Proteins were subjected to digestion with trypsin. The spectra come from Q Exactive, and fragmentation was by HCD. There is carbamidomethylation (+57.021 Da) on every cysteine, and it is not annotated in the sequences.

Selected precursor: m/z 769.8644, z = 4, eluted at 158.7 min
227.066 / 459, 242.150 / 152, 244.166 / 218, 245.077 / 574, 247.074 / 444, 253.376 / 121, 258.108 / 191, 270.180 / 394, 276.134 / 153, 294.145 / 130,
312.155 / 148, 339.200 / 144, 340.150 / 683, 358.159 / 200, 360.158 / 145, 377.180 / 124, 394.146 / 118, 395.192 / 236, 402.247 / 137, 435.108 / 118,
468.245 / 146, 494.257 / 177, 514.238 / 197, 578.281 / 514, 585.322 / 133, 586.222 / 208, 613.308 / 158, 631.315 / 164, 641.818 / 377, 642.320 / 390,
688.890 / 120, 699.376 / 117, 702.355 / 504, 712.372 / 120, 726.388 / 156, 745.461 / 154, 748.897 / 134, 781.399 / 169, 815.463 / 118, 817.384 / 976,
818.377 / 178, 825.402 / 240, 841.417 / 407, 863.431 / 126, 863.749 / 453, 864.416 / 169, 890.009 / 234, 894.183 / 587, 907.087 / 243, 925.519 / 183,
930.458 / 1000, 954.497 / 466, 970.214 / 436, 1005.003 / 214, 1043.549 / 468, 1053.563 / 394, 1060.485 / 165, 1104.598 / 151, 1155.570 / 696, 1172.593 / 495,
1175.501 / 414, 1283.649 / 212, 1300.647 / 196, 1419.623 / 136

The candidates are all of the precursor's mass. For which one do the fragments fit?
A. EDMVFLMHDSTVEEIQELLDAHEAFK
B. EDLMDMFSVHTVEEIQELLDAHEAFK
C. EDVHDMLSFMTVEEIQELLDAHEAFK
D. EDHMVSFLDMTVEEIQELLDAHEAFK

B.

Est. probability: 0.99
Peaks accounted for: {"y8": 930.458, "y7": 817.384, "y10-17": 1155.570, "b3-18": 340.150, "b2": 245.077, "y10-17^2": 578.281, "y6": 702.355, "y10": 1172.593, "y9": 1043.549, "b2-18": 227.066, "internal MD": 247.074, "y11-17^2": 642.320, "y11-18^2": 641.818, "y23^3": 907.087, "y17^2": 1005.003, "b5-18": 586.222, "b3": 358.159, "y11": 1300.647, "internal QE": 258.108, "y4": 494.257, "y20^3": 781.399, "y5": 631.315, "y5-18": 613.308, "internal IQ": 242.150, "internal DLM": 360.158, "y22^3": 863.431}